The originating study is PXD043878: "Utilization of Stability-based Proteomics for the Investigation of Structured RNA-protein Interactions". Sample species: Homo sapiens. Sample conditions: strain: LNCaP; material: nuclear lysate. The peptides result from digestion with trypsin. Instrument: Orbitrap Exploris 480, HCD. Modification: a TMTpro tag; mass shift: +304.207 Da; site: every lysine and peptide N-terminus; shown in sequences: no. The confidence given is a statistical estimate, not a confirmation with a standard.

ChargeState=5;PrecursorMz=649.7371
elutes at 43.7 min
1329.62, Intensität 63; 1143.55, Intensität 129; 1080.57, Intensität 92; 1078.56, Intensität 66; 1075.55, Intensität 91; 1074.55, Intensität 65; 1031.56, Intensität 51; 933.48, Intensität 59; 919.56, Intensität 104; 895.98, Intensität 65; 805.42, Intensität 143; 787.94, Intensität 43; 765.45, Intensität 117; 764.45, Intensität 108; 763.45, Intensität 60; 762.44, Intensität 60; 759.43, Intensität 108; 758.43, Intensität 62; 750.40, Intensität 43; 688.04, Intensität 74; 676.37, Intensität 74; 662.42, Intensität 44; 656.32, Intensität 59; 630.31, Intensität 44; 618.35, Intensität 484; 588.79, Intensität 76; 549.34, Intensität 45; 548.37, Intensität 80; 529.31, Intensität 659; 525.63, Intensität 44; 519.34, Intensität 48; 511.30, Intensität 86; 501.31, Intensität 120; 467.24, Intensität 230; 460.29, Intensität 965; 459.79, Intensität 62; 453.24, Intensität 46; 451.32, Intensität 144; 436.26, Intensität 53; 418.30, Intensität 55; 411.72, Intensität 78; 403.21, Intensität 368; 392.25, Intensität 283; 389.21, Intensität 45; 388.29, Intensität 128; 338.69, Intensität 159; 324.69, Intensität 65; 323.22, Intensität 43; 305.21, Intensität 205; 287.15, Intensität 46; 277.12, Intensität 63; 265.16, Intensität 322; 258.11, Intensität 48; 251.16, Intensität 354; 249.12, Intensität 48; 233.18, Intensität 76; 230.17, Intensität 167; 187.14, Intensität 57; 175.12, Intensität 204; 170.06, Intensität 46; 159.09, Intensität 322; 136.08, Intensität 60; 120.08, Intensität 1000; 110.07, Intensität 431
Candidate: SHFEQWGTLTDCVVM[Oxidation]RDPNTKR [90%]
Monoisotopic mass: 3243.6414 Da
Mass error: +2.4 ppm
Share of listed intensity explained: 64%
Bonds covered: 8 of 21
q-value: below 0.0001
Neutral mass: 3243.649 Da
Order not shown by the fragments: W6-G7, T8-D17, P18-K21
Fragment annotation: y1 +R at 175.12, y5 at 919.56, y5++ at 460.29, b1 +S at 392.25, b2 +H at 529.31, b2++ at 265.16, b3 +F at 676.37, b3++ at 338.69, b4 +E at 805.42, b4++ at 403.21, b5 +Q at 933.48, b5++ at 467.24, b7++ +WG at 588.79, y10-H2O++ at 759.43, b2-H2O at 511.30, b8-H2O++ at 630.31, a2 at 501.31, internal-FE-CO at 249.12, internal-EQ at 258.11, internal-FE at 277.12, immonium H at 110.07, immonium F at 120.08, immonium W at 159.09, whole tag at 305.21